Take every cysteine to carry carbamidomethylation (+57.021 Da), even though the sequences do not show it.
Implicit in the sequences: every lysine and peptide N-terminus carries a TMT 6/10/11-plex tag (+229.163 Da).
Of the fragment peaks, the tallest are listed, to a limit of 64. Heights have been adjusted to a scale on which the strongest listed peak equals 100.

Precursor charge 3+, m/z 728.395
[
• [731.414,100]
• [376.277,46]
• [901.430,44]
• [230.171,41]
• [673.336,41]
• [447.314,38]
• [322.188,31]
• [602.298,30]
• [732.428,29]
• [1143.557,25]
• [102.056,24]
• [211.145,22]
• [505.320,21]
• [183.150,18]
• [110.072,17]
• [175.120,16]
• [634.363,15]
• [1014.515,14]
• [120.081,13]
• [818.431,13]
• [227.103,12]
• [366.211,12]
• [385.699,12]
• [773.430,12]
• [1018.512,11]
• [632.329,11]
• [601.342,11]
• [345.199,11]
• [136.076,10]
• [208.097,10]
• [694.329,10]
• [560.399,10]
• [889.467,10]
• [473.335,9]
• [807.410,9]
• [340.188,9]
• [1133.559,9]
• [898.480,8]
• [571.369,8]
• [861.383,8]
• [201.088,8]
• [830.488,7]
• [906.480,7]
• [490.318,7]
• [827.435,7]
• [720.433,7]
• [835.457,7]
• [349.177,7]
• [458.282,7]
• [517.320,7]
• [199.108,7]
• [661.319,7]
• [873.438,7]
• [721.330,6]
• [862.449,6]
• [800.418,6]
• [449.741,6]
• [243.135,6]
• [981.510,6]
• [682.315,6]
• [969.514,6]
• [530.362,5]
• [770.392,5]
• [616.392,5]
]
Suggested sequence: QEDAPMIEPLVPEEK
Confidence: confident
Runners-up: none in contention
Calculated monoisotopic mass: 2182.1597 Da; Share of listed intensity explained: 46%; Bond coverage: 11 of 14; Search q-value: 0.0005; Source protein: Isoform 2 of Band 4.1-like protein 3 (EPB41L3, Q9Y2J2-2); Residues: 589-603; Organism: Homo sapiens; Measured neutral mass: 2182.163 Da
Peak assignments: E immonium = 102.056; intact tag = 230.171; internal IEP = 340.188; y(4)(2+) = 366.211; y(1) = 376.277; y(2) = 505.320; b(3) = 602.298; y(3) = 634.363; b(4) = 673.336; y(4) = 731.414; b(5) = 770.392; y(5) = 830.488; a(6) = 873.438; b(6) = 901.430; b(7) = 1014.515; b(8) = 1143.557

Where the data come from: The sample is from Homo sapiens. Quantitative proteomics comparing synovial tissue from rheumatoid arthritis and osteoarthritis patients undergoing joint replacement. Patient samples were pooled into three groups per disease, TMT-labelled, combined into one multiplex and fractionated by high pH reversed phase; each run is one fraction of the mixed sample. Sample details: run type: fraction series; material: synovial tissue; mixed groups: rheumatoid arthritis pools and osteoarthritis pools; extract: high pH reversed-phase peptide fraction. Proteins were digested with trypsin. Acquisition: HCD on Q Exactive.